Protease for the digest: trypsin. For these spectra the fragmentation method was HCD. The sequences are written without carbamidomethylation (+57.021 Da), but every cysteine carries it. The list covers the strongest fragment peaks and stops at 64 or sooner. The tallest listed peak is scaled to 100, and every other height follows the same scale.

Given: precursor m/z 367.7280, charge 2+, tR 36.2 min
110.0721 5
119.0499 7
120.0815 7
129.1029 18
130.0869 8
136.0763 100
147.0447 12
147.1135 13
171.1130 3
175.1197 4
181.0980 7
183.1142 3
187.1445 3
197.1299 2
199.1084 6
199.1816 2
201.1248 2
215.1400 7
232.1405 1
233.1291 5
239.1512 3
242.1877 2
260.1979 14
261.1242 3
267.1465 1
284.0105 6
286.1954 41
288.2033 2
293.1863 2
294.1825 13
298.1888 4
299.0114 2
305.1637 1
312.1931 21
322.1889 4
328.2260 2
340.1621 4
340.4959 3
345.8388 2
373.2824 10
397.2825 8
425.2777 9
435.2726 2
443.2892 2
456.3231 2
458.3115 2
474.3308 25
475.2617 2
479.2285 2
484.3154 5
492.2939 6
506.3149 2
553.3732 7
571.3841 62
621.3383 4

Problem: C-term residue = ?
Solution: Lysine (K).

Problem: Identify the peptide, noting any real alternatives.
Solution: YPTLLK, firm, 99%

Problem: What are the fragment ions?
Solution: 136.0763 immonium Y, 571.3841 y(5), 286.1954 y(5)++, 474.3308 y(4), 312.1931 internal-PTL, 129.1029 y(1)-H2O, 260.1979 y(2), 294.1825 internal-PTL-H2O, 147.1135 y(1), 373.2824 y(3), 425.2777 internal-PTLL, 130.0869 y(1)-NH3, 181.0980 internal-PT-H2O, 215.1400 internal-TL, 553.3732 y(5)-H2O, 199.1084 internal-PT, 233.1291 a(2), 187.1445 internal-TL-CO, 261.1242 b(2), 171.1130 internal-PT-CO, 242.1877 y(2)-H2O, 456.3231 y(4)-H2O, 197.1299 internal-TL-H2O, 475.2617 b(4), 328.2260 internal-TLL

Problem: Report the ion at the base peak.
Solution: m/z: 136.0763 | Ion: immonium Y | Description: the immonium ion of tyrosine

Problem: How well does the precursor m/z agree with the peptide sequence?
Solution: The error is +5.5 ppm relative to the theoretical m/z of 367.7260.